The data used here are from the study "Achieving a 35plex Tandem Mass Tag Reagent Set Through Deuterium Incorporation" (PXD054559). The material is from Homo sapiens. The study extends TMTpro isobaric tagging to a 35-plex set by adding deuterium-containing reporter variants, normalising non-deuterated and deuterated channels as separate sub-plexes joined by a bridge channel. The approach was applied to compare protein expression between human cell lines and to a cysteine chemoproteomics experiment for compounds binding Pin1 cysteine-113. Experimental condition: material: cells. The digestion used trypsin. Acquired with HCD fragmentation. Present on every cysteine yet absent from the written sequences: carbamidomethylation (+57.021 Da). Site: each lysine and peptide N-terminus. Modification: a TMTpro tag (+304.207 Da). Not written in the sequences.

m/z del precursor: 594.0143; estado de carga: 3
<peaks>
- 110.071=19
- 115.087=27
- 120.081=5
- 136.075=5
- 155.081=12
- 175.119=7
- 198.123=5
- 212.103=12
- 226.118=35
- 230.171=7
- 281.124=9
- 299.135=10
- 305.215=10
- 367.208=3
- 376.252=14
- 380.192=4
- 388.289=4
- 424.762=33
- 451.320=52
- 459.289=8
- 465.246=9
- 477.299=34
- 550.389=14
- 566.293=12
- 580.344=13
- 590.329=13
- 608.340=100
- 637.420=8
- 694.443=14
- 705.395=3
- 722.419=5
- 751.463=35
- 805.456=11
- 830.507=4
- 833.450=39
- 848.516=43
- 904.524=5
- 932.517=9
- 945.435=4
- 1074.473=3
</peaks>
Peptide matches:
#1 ATMPQVPGGSVK [high]
Chemical formula: C66[13C]14H136N16[15N]4O22S | Monoisotopic mass: 1779.0210 Da | Mass error: +0.0 ppm | Intensity explained: 81% | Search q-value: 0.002 | Protein match: NHS-like protein 1 (NHSL1, Q5SYE7) | Observed mass: 1779.021 Da
Peak identities: b3 (608.34); y1 (451.32); y6 (848.52); b5 (833.45); internal-PQ (226.12); y5 (751.46); b2 (477.30); y6 2+ (424.76); y2 (550.39); y4 (694.44); b1 (376.25); a3 (580.34); b3-H2O (590.33); internal-PG (155.08); internal-PGG (212.10); a5 (805.46); cleaved tag (305.22); internal-PGGS (299.14); b6 (932.52); y3 (637.42); b2-H2O (459.29); a6 (904.52); internal-PQ-CO (198.12); y6-H2O (830.51); b4 (705.40)